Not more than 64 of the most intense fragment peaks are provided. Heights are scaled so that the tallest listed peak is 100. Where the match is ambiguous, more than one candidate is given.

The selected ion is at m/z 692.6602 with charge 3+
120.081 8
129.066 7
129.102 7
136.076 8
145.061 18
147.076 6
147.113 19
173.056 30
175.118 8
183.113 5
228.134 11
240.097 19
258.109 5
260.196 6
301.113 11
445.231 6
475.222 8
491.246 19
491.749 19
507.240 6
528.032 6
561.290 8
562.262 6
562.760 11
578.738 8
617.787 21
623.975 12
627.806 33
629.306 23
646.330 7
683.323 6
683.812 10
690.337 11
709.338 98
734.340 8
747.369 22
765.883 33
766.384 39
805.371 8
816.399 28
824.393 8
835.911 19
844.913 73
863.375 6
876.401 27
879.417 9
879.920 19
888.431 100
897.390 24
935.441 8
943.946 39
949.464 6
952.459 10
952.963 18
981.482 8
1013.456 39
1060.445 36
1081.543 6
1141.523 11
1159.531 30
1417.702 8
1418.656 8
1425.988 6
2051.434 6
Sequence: [+43.0058]-EQSGTIYLQHADEEREK (prob. 99%)
Modified residues: carbamylation on the N-terminus | Elemental formula: C86H134N26O34 | Intensity explained: 65% | Bonds covered: 14 of 16 | Taxon: Homo sapiens | Observed mass: 2074.959 Da | Order taken from the database: E14-E16
Matched peaks:
m/z 129.10: y1-18
m/z 136.08: Y immonium
m/z 145.06: a1
m/z 147.11: y1
m/z 173.06: b1
m/z 301.11: b2
m/z 507.24: y8(2+)
m/z 561.29: y4
m/z 562.26: y9-18(2+)
m/z 562.76: y9-17(2+)
m/z 627.81: y10(2+)
m/z 690.34: y5
m/z 709.34: y11(2+)
m/z 765.88: y12(2+)
m/z 766.38: y12(2+)+i
m/z 805.37: y6
m/z 816.40: y13(2+)
m/z 835.91: y14-18(2+)
m/z 844.91: y14(2+)
m/z 876.40: y7
m/z 879.42: y15-18(2+)
m/z 879.92: y15-17(2+)
m/z 888.43: y15(2+)
m/z 935.44: b8
m/z 943.95: y16-17(2+)
m/z 952.46: y16(2+)
m/z 952.96: y16(2+)+i
m/z 1013.46: y8
m/z 1141.52: y9

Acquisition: Sample species: Homo sapiens. Sample conditions: run type: fraction series; strain: HEK293; material: cells; fraction: 06. Peptides were produced with trypsin as the protease. Fragmentation used: HCD.